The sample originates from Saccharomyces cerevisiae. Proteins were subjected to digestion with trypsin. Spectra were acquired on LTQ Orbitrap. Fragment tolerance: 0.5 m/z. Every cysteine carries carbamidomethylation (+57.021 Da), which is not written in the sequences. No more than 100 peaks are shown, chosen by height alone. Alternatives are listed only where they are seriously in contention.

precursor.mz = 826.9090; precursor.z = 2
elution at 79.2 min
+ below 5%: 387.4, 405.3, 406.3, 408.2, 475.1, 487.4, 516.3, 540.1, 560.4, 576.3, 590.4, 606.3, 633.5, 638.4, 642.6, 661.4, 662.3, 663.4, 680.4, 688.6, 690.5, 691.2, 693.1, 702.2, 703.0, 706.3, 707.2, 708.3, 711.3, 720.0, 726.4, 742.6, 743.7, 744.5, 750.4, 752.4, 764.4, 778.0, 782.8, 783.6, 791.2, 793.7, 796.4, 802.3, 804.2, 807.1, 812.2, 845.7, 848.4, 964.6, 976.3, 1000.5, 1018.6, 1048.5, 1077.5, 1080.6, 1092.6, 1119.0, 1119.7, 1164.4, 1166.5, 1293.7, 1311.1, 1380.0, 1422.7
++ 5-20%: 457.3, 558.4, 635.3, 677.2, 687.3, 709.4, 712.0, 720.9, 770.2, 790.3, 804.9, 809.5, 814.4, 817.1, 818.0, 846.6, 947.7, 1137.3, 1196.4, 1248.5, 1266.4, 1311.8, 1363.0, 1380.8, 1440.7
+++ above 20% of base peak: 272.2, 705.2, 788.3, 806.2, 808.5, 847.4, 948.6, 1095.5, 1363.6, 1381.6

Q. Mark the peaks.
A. 635.3 y(5), 750.4 y(6) +D, 847.4 y(7) +P, 948.6 y(8) +T, 1095.5 y(9) +F, 1196.4 y(10) +T, 1440.7 y(12) +ED, 457.3 b(4), 558.4 b(5) +T, 705.2 b(6) +F, 806.2 b(7) +T, 1018.6 b(9) +PD, 1077.5 y(9)-H2O, 1422.7 y(12)-H2O, 687.3 b(6)-H2O, 788.3 b(7)-H2O, 677.2 a(6), 706.3 b(6) 13C, 807.1 b(7) 13C, 848.4 y(7) 13C

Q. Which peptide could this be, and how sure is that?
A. IVEDTFTPDLEDPR(+6) (0.99)